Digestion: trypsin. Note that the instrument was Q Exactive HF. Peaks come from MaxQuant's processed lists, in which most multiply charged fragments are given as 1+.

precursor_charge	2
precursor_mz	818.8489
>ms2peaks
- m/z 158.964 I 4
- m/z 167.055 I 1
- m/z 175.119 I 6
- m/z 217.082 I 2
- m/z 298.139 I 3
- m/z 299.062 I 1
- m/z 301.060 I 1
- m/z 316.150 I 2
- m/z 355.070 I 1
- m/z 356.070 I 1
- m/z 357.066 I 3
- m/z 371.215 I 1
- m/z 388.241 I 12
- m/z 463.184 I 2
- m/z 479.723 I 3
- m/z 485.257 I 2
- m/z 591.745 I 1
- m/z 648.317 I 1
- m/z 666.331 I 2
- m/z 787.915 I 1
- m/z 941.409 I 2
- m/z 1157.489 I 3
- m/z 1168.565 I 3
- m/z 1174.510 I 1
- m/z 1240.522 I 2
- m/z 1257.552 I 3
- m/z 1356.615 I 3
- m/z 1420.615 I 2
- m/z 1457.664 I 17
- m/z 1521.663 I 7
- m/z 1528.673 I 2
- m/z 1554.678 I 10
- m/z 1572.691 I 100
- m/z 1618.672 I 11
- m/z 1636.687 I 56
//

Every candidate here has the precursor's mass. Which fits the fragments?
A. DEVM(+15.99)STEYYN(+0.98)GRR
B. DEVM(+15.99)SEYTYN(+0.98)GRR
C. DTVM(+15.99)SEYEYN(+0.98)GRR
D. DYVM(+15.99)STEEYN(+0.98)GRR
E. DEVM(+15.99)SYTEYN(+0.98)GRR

It's C: DTVM(+15.99)SEYEYN(+0.98)GRR. In terms of matched b and y ions, the counts are 5 for A, 4 for B, 10 for C, 4 for D and 4 for E.

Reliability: strong, 95%
Labelled peaks:
| m/z | ion |
|---|---|
| 175.12 | y1 |
| 388.24 | y3 |
| 666.33 | y5 |
| 479.72 | y7(2+) |
| 1174.51 | y9 |
| 1420.62 | y11 |
| 1521.66 | y12 |
| 217.08 | b2 |
| 316.15 | b3 |
| 463.18 | b4 |
| 371.22 | y3-17 |
| 485.26 | y4-18 |
| 941.41 | y7-17 |
| 1157.49 | y9-17 |
| 1257.55 | y10-64 |
| 1356.62 | y11-64 |
| 1457.66 | y12-64 |
| 298.14 | b3-18 |
| 1636.69 | prec |